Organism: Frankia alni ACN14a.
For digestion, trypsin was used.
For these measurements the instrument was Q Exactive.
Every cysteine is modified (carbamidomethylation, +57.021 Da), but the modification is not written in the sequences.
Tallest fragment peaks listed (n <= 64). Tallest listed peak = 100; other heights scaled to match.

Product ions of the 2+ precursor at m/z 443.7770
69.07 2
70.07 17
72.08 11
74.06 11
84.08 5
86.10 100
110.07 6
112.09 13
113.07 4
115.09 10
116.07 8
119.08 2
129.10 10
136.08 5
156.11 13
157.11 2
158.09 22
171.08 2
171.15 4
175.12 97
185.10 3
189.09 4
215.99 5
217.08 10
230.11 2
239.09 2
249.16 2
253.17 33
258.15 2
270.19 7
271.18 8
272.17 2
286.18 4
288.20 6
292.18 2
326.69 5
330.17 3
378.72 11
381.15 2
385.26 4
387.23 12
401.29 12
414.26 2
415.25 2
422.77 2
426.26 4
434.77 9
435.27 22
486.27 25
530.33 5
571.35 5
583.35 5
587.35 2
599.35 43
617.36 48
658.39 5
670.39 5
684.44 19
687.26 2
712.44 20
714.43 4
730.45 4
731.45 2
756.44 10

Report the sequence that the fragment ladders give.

Since the precursor at m/z 443.7770 has charge 2+, its neutral mass is 885.539 Da.

Start at 19.018 (water plus a proton) and follow the y series from the C-terminus:
y1 175.12: +156.10 = R
y2 288.20: +113.08 = L/I
y3 401.29: +113.09 = L/I
y4 530.33: +129.04 = E
y5 617.36: +87.03 = S
Last y -> MH+ (whole peptide): 269.19 = perhaps L/I + R (order unknown)

b series (read from the N-terminus; start 1.007, a proton):
b2 270.19: +269.18 = perhaps L/I + R (order unknown)
b4 486.27: +216.08 = perhaps D + T, or E + S (order unknown)
b5 599.35: +113.08 = L/I
b6 712.44: +113.09 = L/I
(MH+ - H2O) less the final b ion: 156.10 = R

Reading, N- to C-terminus: [269.18]SELLR (unresolved stretches are given as masses). Mass does not tell L from I, so L stands for either.

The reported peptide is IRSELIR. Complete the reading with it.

269.18: IR, 269.185 by calculation
Total: 885.540 Da calculated, 885.539 Da from the precursor.

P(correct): 95%
Ions assigned:
86.10,immonium L/I
175.12,y1
617.36,y5
599.35,b5
253.17,b2-NH3
486.27,b4
435.27,p-NH3^2
158.09,y1-NH3
712.44,b6
684.44,a6
112.09,immonium R-NH3
387.23,y6^2
401.29,y3
378.72,y6-NH3^2
217.08,internal SE
756.44,y6-NH3
434.77,p-H2O^2
271.18,y2-NH3
270.19,b2
288.20,y2
571.35,a5
530.33,y4
189.09,internal SE-CO
330.17,internal SEL
157.11,y1-H2O